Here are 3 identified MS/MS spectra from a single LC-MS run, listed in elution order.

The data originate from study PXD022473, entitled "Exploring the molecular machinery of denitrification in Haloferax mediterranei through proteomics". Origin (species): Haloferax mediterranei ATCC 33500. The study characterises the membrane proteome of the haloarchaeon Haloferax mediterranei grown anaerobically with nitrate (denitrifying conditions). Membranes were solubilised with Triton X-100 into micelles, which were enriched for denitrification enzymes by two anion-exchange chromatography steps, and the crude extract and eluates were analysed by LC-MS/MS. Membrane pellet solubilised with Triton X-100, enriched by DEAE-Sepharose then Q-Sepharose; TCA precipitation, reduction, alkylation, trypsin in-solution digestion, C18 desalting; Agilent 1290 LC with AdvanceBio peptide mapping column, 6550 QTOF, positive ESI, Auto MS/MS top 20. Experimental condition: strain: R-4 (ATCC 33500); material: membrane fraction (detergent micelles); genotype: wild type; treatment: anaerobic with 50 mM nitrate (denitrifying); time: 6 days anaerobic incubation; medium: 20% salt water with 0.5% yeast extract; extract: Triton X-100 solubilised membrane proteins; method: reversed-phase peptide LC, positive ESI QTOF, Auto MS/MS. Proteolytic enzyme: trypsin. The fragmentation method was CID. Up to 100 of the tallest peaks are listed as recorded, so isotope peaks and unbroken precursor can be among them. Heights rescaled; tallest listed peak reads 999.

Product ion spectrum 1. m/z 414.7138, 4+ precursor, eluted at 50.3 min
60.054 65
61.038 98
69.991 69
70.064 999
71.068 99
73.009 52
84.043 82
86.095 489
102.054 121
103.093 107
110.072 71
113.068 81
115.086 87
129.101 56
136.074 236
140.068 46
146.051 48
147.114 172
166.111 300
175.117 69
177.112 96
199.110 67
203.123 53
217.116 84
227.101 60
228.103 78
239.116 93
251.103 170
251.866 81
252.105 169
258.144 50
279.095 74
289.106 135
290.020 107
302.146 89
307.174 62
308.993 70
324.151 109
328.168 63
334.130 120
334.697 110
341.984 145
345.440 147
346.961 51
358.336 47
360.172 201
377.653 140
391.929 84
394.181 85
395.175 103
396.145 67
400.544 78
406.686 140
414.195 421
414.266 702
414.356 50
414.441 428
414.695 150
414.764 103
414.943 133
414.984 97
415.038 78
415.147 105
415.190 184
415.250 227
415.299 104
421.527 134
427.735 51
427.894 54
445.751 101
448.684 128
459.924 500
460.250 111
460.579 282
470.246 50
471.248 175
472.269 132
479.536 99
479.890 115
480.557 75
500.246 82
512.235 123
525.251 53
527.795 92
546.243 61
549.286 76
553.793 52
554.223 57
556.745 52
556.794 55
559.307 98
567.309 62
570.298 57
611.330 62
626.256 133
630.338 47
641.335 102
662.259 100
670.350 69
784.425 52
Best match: DYPPELSALKEHEK, probability 98%
Error: +3.5 ppm
Intensity explained: 28%
Protein's organism: Haloferax mediterranei
Order not shown by the fragments: D1-Y2, P3-E5, A8-L9, K10-E13
Assigned peaks:
70.064	imm P
71.068	imm P+i
84.043	imm E-H2O
86.095	imm L/I
102.054	imm E
110.072	imm H
129.101	y1-H2O
136.074	imm Y
147.114	y1
251.103	a2
258.144	y2-H2O
279.095	b2
427.735	y7(2+)
459.924	y12(3+)
471.248	y8(2+)
527.795	y9(2+)
549.286	b10-NH3(2+)
670.350	y5

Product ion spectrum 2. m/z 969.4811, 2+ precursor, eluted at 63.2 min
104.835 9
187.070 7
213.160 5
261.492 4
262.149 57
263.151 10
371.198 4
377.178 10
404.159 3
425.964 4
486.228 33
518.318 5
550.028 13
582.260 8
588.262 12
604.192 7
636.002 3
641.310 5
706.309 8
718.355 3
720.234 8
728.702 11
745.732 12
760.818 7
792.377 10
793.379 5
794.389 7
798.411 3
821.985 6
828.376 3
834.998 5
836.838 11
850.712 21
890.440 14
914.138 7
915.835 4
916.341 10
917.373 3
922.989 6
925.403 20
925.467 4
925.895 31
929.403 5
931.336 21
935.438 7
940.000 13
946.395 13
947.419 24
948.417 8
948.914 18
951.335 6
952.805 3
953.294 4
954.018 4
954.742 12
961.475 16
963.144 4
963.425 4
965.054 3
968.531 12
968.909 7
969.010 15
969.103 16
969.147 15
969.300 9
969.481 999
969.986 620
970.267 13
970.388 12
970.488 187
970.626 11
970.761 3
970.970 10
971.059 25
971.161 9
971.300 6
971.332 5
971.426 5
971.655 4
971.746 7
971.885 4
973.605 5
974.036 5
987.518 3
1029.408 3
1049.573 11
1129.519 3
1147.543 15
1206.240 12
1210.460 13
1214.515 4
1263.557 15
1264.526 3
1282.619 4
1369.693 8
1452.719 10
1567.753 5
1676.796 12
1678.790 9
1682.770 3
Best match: VRDDGLYVLDVSQTDSR, probability 90%
Error: -0.7 ppm
Intensity explained: 73%
Protein's organism: Haloferax mediterranei
Order not shown by the fragments: V1-R2, G5-L6, Y7-D10, V11-T14, S16-R17
Assigned peaks:
262.149	y2
263.151	y2+i
371.198	b3
377.178	y3
486.228	b4
588.262	y5-H2O
718.355	y13-NH3(2+)
792.377	y7
793.379	y7+i
969.481	prec(2+)
969.986	prec(2+)+i
970.488	prec(2+)+2i
1282.619	y11
1452.719	y13
1567.753	y14
1676.796	b15
1682.770	y15

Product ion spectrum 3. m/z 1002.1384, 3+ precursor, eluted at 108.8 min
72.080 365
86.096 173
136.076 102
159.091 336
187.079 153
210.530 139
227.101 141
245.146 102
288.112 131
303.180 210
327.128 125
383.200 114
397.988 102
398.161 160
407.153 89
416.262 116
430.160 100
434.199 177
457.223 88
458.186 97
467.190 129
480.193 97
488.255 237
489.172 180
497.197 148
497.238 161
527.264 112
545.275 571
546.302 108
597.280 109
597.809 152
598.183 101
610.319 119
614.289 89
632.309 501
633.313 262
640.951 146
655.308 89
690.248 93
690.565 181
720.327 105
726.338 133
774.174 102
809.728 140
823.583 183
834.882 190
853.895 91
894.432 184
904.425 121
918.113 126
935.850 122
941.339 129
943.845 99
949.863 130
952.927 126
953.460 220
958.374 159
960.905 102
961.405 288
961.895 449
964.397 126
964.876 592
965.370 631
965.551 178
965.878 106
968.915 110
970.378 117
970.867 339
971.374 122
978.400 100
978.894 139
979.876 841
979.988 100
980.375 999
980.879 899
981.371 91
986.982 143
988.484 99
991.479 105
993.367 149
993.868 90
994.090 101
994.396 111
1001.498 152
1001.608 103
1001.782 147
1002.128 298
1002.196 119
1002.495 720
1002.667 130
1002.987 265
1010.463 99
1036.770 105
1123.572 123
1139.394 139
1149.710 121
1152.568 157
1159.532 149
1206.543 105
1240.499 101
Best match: NPDAVLDEVGLADAADTWYENLSGGQQR, probability 90%
Error: +2.9 ppm
Intensity explained: 23%
Protein's organism: Haloferax mediterranei
Order not shown by the fragments: N1-D3, D7-V9, A12-Y19, E20-L22, G25-Q26, Q27-R28
Assigned peaks:
72.080	imm V
86.096	imm L/I
136.076	imm Y
159.091	imm W
303.180	y2
327.128	b3
398.161	b4
407.153	internal YEN
488.255	y4
497.238	b5
545.275	y5
610.319	b6
614.289	y6-H2O
632.309	y6
633.313	y6+i
953.460	b9
988.484	y9
1002.128	prec(3+)
1010.463	b10
1123.572	b11